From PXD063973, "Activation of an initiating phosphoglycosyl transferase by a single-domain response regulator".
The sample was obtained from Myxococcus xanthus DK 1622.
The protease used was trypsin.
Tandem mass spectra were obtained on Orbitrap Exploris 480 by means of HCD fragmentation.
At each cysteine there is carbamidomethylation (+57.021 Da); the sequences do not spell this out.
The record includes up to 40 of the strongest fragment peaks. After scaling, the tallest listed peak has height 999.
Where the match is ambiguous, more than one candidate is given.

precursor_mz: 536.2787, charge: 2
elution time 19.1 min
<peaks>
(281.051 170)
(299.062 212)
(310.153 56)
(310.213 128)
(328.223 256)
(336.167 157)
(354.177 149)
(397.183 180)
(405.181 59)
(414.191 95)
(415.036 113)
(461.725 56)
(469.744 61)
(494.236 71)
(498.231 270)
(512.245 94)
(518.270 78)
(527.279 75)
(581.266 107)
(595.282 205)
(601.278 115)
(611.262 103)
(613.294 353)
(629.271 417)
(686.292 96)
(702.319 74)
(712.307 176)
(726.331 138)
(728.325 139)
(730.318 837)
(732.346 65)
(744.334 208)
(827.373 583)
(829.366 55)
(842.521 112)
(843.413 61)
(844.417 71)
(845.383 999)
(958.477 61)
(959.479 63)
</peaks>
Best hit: LITMTSAHTP (high, 99%)
Elemental formula: C46H78N12O15S | Monoisotopic mass: 1070.5430 Da | Bond coverage: 5 of 9 | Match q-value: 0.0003 | Protein's organism: Myxococcus xanthus | Neutral mass: 1070.543 Da
Peak labels: y8 at 845.383, y8-18 at 827.373, y6 at 613.294, b3 at 328.223, y7 at 744.334, y6-18 at 595.282, internal TSAH at 397.183, y3-18 at 336.167, y3 at 354.177, y7-18 at 726.331, b3-18 at 310.213, y8-18^2 at 414.191, y5 at 512.245, y5-18 at 494.236, b9-18^2 at 469.744, internal AHT at 310.153